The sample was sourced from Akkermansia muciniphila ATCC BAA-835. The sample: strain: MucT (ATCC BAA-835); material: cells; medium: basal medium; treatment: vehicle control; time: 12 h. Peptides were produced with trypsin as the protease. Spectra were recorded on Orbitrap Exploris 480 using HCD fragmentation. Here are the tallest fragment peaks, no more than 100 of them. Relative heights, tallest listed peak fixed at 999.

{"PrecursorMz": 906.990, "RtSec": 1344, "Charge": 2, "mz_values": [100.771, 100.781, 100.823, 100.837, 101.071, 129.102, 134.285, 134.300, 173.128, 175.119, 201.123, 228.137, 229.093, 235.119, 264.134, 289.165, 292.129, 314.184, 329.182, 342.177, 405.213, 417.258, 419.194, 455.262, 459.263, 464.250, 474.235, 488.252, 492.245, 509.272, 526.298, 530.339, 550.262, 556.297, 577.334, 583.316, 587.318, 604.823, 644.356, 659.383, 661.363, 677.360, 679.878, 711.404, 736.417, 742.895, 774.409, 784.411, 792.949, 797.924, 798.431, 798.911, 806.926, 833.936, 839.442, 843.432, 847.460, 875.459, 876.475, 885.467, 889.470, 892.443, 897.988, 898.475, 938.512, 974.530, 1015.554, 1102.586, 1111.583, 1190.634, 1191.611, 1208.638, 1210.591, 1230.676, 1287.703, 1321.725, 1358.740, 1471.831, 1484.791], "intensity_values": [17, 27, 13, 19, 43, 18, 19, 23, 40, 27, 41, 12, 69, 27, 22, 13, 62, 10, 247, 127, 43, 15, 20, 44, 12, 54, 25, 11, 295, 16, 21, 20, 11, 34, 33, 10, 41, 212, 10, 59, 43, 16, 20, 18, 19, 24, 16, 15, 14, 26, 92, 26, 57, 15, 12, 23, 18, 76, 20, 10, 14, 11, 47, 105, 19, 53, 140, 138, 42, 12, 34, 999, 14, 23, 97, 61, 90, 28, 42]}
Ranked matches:
1. TVQYIPHVTDEIKNR (secure, 99%)
Intensity explained: 69% | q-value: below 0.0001 | Protein's organism: Akkermansia muciniphila | Residues whose order the peaks leave open: T1-V2
Fragment assignments: 101.071 -> imm. Q; 173.128 -> a2; 175.119 -> y1; 201.123 -> b2; 228.137 -> VQ internal; 235.119 -> PH internal; 264.134 -> QY-CO internal; 289.165 -> y2; 292.129 -> QY internal; 329.182 -> b3; 405.213 -> QYI internal; 417.258 -> y3; 464.250 -> a4; 474.235 -> b4-H2O; 492.245 -> b4; 530.339 -> y4; 550.262 -> PHVTD internal; 556.297 -> y9(2+); 587.318 -> b5-H2O; 604.823 -> y10(2+); 659.383 -> y5; 661.363 -> y11(2+); 742.895 -> y12(2+); 774.409 -> y6; 797.924 -> y13-H2O(2+); 806.926 -> y13(2+); 839.442 -> b7; 847.460 -> y14-H2O(2+); 875.459 -> y7; 897.988 -> precursor-H2O(2+); 898.475 -> precursor-NH3(2+); 938.512 -> b8; 974.530 -> y8; 1111.583 -> y9; 1190.634 -> y10-H2O; 1191.611 -> y10-NH3; 1208.638 -> y10; 1321.725 -> y11; 1484.791 -> y12